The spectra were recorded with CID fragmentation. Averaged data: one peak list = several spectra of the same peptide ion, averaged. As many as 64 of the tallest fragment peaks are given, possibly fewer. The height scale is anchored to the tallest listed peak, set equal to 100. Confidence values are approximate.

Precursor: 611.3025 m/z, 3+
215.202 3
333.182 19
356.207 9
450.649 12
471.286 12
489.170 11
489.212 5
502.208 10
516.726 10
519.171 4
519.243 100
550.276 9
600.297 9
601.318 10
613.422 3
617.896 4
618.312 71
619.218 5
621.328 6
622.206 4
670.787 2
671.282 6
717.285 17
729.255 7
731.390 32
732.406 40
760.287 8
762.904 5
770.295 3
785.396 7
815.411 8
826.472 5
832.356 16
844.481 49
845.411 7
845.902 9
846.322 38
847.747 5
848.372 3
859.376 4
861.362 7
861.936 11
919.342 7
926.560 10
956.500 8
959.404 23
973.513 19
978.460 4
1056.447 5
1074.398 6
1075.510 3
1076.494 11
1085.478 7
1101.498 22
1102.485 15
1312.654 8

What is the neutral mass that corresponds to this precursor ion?
The value is 1830.886 Da, the product of (m/z − 1.00728) and 3.

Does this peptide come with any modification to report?
Nope.

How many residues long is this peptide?
The peptide is 17 residues long.

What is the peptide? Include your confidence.
AAPMMEEVELLVDAASR (confidence 0.99)

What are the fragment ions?
ion	m/z
y3	333.182
int. PMME	489.170
b5	502.208
y5	519.243
y6-H2O	600.297
y11++	601.318
y6	618.312
int. PMMEEV	717.285
y7	731.390
b7	760.287
y8-H2O	826.472
y8	844.481
y15++	845.411
y15++ 13C	845.902
b8	859.376
y9-NH3	956.500
y9	973.513
b10	1101.498
b10 13C	1102.485
y12-H2O	1312.654

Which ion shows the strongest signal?
m/z 519.243 is y5: the last 5 residues (DAASR), charge 1+.

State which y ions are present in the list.
y3, y5, y6, y7, y8, y9, y11 and y15.

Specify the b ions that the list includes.
b5, b7, b8 and b10.